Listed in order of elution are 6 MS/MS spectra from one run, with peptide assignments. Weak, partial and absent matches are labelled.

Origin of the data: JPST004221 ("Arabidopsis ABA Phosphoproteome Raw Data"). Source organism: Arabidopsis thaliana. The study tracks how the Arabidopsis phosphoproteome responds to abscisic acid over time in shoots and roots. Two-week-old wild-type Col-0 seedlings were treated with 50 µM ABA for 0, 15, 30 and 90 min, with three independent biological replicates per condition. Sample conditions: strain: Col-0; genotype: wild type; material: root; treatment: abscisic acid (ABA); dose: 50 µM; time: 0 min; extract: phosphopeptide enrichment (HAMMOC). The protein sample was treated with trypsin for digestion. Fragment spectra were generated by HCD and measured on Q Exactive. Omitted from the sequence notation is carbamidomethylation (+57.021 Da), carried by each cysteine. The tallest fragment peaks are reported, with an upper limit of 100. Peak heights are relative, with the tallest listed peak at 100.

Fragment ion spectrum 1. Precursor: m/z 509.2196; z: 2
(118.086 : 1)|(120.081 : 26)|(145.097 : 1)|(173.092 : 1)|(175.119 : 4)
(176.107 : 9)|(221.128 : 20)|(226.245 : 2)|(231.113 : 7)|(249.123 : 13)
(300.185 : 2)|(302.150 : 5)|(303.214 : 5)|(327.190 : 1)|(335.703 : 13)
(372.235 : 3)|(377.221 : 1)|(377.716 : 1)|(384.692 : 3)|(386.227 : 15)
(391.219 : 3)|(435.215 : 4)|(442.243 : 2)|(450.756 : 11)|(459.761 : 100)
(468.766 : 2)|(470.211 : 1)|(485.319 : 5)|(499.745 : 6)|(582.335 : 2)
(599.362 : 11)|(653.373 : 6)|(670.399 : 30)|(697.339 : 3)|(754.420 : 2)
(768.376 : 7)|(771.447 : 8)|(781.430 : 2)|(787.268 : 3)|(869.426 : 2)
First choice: KQSS[Phospho]M[Oxidation]EIV - uncertain, 45%; or KQS[Phospho]SM[Oxidation]EIV - uncertain, 40%
The site of the modification is ambiguous.
Matched peaks under the best match: {"y1": 118.086, "b6": 787.268}

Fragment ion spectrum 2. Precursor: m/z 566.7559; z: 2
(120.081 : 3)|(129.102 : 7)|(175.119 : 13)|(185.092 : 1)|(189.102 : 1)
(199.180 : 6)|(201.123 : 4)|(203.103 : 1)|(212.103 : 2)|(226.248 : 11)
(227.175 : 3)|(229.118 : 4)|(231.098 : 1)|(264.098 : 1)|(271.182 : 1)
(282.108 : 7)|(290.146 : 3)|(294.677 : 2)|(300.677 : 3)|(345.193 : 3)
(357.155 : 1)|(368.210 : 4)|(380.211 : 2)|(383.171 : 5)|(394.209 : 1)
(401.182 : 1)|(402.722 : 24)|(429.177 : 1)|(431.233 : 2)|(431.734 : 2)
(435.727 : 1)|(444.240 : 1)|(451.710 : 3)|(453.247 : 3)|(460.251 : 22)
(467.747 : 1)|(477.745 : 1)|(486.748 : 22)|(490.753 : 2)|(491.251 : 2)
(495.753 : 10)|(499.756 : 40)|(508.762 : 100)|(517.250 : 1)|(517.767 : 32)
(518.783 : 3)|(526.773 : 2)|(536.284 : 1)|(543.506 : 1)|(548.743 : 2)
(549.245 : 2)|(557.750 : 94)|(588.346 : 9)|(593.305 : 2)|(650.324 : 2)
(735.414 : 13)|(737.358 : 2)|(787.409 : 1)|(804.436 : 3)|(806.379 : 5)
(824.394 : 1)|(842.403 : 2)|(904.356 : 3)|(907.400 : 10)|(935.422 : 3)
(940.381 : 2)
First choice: ETS[Phospho]FKGLDR - secure, 99%
Matched peaks: {"y1": 175.119, "y2": 290.146, "y4": 460.251, "y5": 588.346, "y5++": 294.677, "y6": 735.414, "y6++": 368.210, "y7++": 451.710, "b2": 231.098, "y7-H3PO4": 804.436, "y7-H3PO4++": 402.722, "y8-H3PO4++": 453.247, "b8-H2O": 940.381, "a2": 203.103, "parent-H3PO4++": 517.767, "parent-H2O++": 557.750, "LD-CO internal": 201.123, "LD internal": 229.118, "imm F": 120.081}

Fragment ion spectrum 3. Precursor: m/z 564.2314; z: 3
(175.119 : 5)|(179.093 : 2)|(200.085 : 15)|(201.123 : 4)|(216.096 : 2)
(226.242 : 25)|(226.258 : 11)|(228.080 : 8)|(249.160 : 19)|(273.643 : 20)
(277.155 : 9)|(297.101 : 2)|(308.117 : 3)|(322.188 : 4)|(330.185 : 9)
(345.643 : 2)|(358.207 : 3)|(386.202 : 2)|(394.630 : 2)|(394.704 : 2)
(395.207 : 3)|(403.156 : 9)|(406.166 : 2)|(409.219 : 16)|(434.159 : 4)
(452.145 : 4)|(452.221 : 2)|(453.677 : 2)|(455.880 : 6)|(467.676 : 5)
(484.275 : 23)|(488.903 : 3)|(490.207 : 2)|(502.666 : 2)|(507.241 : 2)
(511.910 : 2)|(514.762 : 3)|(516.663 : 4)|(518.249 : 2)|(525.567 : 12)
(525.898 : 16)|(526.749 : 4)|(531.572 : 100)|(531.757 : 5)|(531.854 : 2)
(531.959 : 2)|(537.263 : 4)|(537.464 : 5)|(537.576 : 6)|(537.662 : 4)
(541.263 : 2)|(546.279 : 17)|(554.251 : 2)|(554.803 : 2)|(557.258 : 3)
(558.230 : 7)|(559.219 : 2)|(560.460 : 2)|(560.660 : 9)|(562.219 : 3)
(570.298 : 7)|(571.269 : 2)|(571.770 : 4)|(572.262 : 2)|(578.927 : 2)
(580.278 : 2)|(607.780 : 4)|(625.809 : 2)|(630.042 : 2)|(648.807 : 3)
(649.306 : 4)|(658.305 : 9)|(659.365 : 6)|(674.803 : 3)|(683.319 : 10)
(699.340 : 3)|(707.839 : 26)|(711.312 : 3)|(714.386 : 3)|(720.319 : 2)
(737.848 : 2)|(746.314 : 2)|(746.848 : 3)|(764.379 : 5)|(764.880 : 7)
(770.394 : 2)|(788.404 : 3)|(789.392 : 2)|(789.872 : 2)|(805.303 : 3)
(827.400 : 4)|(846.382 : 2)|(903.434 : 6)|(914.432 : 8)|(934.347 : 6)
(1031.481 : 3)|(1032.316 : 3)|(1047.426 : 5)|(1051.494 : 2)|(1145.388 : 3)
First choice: KDES[Phospho]EM[Oxidation]SEIEIER - uncertain, 40%; or KDESEM[Oxidation]S[Phospho]EIEIER - outside chance, 20%
The site of the modification is ambiguous.
Matched peaks under the best match: {"y1": 175.119, "y4": 546.279, "y4++": 273.643, "y5": 659.365, "y5++": 330.185, "y6": 788.404, "y6++": 394.704, "b7++": 452.145, "b8": 1032.316, "b8++": 516.663, "b9": 1145.388, "y6-H2O": 770.394, "y6-NH3++": 386.202, "b7-H3PO4": 805.303, "b7-H3PO4++": 403.156, "b8-H3PO4": 934.347, "b8-H3PO4++": 467.676, "b9-H3PO4": 1047.426, "parent-H3PO4+++": 531.572, "parent-H2O+++": 558.230}

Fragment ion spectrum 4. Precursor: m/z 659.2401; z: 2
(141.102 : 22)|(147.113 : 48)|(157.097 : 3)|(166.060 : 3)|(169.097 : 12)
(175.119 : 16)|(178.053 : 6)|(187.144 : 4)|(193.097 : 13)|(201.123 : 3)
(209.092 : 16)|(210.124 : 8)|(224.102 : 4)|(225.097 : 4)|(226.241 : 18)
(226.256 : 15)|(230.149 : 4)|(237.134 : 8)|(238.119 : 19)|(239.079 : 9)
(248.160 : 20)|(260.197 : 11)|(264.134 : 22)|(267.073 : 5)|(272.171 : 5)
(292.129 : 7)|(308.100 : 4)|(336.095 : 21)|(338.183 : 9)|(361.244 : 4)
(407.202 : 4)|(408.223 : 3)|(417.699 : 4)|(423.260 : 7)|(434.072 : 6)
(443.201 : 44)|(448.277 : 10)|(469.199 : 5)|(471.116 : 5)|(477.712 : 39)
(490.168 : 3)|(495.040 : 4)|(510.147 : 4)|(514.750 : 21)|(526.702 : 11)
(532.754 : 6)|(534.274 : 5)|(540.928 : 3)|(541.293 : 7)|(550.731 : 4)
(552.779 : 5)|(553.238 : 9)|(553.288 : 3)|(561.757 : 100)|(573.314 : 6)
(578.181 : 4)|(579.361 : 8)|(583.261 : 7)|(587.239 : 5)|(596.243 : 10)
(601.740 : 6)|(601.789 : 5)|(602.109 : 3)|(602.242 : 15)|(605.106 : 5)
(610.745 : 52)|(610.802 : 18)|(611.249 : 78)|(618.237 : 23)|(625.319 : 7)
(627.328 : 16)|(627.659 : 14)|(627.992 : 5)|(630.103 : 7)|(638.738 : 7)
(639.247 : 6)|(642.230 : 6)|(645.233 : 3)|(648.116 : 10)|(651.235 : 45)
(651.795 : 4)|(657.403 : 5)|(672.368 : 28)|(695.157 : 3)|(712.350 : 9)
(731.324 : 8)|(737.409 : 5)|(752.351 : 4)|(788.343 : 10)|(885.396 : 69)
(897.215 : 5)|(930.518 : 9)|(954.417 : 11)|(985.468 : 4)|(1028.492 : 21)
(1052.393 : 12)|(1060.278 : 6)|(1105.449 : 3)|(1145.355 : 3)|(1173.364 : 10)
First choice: S[Phospho]PSS[Phospho]SSSDYIK - uncertain, 40%; or S[Phospho]PS[Phospho]SSSSDYIK - outside chance, 35%; or S[Phospho]PSSS[Phospho]SSDYIK - outside chance, 5%
The site of the modification is ambiguous.
Matched peaks under the best match: {"y1": 147.113, "y2": 260.197, "y3": 423.260, "y5": 625.319, "y6": 712.350}

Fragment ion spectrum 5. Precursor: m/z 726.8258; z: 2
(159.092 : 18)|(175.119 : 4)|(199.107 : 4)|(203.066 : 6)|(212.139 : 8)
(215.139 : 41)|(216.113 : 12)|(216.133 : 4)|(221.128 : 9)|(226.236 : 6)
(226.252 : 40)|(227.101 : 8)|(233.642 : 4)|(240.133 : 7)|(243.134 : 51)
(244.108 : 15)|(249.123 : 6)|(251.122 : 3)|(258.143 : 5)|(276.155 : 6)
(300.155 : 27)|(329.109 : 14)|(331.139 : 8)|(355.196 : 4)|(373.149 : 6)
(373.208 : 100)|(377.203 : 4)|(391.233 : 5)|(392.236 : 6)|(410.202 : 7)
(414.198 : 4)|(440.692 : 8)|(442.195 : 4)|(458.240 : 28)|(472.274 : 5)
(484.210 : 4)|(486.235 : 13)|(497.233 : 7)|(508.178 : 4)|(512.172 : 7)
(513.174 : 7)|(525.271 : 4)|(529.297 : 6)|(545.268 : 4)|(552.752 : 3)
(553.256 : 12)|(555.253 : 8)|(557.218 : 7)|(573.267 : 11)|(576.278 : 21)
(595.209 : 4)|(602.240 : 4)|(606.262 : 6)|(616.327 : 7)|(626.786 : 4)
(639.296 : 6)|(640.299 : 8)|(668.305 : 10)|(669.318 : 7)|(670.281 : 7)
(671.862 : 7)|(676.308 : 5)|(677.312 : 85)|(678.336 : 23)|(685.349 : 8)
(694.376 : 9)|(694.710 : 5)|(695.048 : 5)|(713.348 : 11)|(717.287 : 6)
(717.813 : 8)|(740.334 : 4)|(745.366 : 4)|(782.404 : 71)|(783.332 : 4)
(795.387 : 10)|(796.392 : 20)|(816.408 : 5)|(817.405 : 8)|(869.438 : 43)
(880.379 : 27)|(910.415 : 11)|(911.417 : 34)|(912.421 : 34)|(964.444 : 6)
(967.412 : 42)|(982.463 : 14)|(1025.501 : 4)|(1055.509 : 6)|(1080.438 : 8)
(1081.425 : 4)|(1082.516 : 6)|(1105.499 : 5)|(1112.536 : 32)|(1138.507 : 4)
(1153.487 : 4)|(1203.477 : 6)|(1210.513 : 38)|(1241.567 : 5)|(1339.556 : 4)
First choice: IEGWSPS[Phospho]SGVPEK - probable, 95%
Matched peaks: {"y2": 276.155, "y3": 373.208, "y4": 472.274, "y5": 529.297, "y6": 616.327, "y7": 783.332, "y8": 880.379, "y8++": 440.692, "y9": 967.412, "y9++": 484.210, "y10": 1153.487, "y11": 1210.513, "y12": 1339.556, "y12++": 670.281, "b2": 243.134, "b3": 300.155, "b4": 486.235, "b5": 573.267, "b10": 1080.438, "y2-H2O": 258.143, "y3-H2O": 355.196, "y7-H3PO4": 685.349, "y8-H3PO4": 782.404, "y9-H3PO4": 869.438, "y10-H3PO4": 1055.509, "y11-H3PO4": 1112.536, "y12-H3PO4": 1241.567, "b5-H2O": 555.253, "b10-H3PO4": 982.463, "a2": 215.139, "a4": 458.240, "a5": 545.268, "parent-H2O++": 717.813, "PE-CO internal": 199.107, "GW-CO internal": 216.113, "PE internal": 227.101, "GW internal": 244.108, "GWS internal": 331.139, "EGW internal": 373.149, "PS[Phospho]SGV internal": 508.178, "imm W": 159.092}

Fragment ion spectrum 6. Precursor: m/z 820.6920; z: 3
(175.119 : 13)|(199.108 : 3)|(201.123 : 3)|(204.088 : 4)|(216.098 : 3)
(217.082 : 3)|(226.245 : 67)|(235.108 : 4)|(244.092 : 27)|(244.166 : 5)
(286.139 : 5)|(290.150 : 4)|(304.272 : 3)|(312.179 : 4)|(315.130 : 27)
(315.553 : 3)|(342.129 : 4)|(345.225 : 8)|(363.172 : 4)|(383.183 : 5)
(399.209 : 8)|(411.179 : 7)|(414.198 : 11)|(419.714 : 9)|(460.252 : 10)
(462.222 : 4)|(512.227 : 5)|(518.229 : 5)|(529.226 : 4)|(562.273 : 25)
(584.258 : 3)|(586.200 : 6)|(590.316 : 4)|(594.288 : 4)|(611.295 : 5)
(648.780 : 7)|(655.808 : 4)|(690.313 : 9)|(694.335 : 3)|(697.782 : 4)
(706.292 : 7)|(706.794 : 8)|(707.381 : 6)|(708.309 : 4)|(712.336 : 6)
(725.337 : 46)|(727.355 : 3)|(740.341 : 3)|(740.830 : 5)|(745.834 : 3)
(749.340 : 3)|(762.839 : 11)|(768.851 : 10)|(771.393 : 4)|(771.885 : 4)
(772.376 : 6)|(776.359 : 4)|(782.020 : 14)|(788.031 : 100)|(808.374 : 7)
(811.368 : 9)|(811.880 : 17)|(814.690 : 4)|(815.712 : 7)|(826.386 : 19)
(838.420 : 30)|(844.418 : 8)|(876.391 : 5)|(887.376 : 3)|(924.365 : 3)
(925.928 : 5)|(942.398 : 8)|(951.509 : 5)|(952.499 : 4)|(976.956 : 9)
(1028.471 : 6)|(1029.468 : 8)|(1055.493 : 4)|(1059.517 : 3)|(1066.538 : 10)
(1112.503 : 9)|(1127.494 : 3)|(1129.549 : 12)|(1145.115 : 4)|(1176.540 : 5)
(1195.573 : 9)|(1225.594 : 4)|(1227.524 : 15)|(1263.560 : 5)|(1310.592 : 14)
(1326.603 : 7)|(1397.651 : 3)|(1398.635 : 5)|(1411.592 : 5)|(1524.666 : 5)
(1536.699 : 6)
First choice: GS[Phospho]FHTVTNPEDEDLIYYSHR - favoured, 75%; or GSFHT[Phospho]VTNPEDEDLIYYSHR - outside chance, 20%
The site of the modification is ambiguous.
Matched peaks under the best match: {"y1": 175.119, "y2": 312.179, "y3": 399.209, "y4": 562.273, "y5": 725.337, "y5++": 363.172, "y6": 838.420, "y6++": 419.714, "y7": 951.509, "y8": 1066.538, "y9": 1195.573, "y10": 1310.592, "y10++": 655.808, "y12": 1536.699, "y12++": 768.851, "y14++": 876.391, "y15++": 925.928, "b8": 924.365, "y5-NH3": 708.309, "b4-H3PO4": 411.179, "b5-H3PO4": 512.227, "b6-H3PO4": 611.295, "b7-H3PO4": 712.336, "b8-H3PO4": 826.386, "b9-H3PO4++": 462.222, "b11-H3PO4++": 584.258, "b12-H3PO4++": 648.780, "b13-H3PO4": 1411.592, "b13-H3PO4++": 706.292, "b14-H3PO4": 1524.666, "b14-H3PO4++": 762.839, "parent-H3PO4+++": 788.031, "parent-H2O+++": 814.690, "TV internal": 201.123, "TN internal": 216.098, "PED internal": 342.129, "PEDED internal": 586.200, "b13-H3PO4++ 13C": 706.794}